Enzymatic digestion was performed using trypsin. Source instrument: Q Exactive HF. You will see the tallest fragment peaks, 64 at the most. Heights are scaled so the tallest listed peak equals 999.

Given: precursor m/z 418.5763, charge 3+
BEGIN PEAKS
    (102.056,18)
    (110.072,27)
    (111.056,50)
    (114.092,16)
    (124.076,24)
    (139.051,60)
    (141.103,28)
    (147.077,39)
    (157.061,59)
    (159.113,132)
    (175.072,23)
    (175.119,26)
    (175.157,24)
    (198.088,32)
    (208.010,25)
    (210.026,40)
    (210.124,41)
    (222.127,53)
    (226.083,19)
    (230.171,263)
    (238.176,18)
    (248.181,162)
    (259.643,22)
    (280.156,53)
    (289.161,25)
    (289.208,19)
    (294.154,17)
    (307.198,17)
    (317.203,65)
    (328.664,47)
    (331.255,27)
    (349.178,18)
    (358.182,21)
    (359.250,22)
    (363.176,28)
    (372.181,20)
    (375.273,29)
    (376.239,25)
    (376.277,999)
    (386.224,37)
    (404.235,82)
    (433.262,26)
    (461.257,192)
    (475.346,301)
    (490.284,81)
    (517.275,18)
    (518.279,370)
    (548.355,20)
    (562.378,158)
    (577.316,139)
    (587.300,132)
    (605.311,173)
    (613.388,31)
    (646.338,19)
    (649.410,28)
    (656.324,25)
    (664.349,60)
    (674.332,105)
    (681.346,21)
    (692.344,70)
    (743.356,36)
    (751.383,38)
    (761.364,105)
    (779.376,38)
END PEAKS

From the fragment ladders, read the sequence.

Neutral precursor mass: 1252.707 Da, from m/z 418.5763 at charge 3+.

y ions read from the C-terminal end; the starting point is water plus a proton (19.018):
y1 376.277: +357.259 = K(+229.16)
y2 475.346: +99.069 = V
y3 562.378: +87.032 = S
y4 649.410: +87.032 = S
Last y -> MH+ (whole peptide): 604.30 = unidentified residues

The b series is read from the N-terminus and starts from a proton (1.007):
b1 317.203: +316.196 = S with the terminal +229.16
b2 404.235: +87.032 = S
b3 461.257: +57.022 = G
b4 518.279: +57.022 = G
b5 605.311: +87.032 = S
b6 692.344: +87.033 = S
b7 779.376: +87.032 = S
MH+ - H2O - last b ion: 456.33 = maybe K(+229.16) + V; order not shown

Peptide: [TMT6plex]-SSGGSSSVK[TMT6plex] | calculated mass: 1252.703 Da.

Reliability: almost certain, 99%
Ion assignments: int(SS-CO) = 147.077 | int(SS-H2O) = 157.061 | int(SS) = 175.072 | cleaved tag = 230.171 | y_2^2 = 238.176 | a_1 = 289.208 | b_1 = 317.203 | y_1-NH3 = 359.250 | a_2 = 376.239 | y_1 = 376.277 | b_2-H2O = 386.224 | b_2 = 404.235 | a_3 = 433.262 | b_3 = 461.257 | y_2 = 475.346 | a_4 = 490.284 | b_4 = 518.279 | y_3 = 562.378 | a_5 = 577.316 | b_5-H2O = 587.300 | b_5 = 605.311 | y_4 = 649.410 | a_6 = 664.349 | b_6-H2O = 674.332 | b_6 = 692.344 | a_7 = 751.383 | b_7-H2O = 761.364 | b_7 = 779.376